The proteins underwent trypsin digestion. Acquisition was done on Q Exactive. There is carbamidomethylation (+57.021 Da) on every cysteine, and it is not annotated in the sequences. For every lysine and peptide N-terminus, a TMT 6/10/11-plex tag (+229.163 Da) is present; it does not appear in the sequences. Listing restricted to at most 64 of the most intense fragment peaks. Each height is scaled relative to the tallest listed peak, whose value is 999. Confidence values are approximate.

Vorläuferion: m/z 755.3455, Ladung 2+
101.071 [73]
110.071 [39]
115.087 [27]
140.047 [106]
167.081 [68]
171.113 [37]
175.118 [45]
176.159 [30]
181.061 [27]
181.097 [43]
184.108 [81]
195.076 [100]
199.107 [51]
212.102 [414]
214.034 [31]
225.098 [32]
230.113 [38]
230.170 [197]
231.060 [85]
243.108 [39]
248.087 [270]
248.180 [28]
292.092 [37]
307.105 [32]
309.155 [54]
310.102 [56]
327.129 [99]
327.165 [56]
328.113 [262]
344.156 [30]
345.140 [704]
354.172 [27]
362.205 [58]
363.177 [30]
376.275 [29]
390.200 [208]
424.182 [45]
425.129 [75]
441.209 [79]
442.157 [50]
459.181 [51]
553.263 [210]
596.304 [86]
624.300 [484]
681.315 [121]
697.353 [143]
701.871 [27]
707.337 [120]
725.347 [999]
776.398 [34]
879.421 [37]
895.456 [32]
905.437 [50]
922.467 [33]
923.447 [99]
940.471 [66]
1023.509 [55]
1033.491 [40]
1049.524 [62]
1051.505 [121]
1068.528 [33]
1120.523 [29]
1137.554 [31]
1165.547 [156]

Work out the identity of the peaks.
- 248.09: y2 +ND
- 345.14: y3 +P
- 459.18: y4 +N
- 390.20: b1 +C
- 553.26: b2 +Y
- 624.30: b3 +A
- 725.35: b4 +T
- 923.45: b6 +PT
- 1051.51: b7 +Q
- 1165.55: b8 +N
- 231.06: y2-NH3
- 327.13: y3-H2O
- 328.11: y3-NH3
- 442.16: y4-NH3
- 707.34: b4-H2O
- 905.44: b6-H2O
- 1033.49: b7-H2O
- 362.21: a1
- 596.30: a3
- 697.35: a4
- 895.46: a6
- 1023.51: a7
- 1137.55: a8
- 171.11: int(TP-CO)
- 181.10: int(TP-H2O)
- 184.11: int(NP-CO)
- 199.11: int(TP)
- 212.10: int(NP)
- 230.11: int(TQ)
- 243.11: int(QN)
- 309.16: int(PTQ-H2O)
- 327.17: int(PTQ)
- 344.16: int(TQN)
- 441.21: int(PTQN)
- 101.07: Q immonium
- 230.17: whole tag

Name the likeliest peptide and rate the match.
1. CYATPTQNPND 0.99

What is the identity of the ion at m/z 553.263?
m/z 553.263 is labelled b2, which refers to the first 2 residues (CY), charge 1+.

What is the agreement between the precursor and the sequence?
Calc. m/z 755.3457, error -0.3 ppm.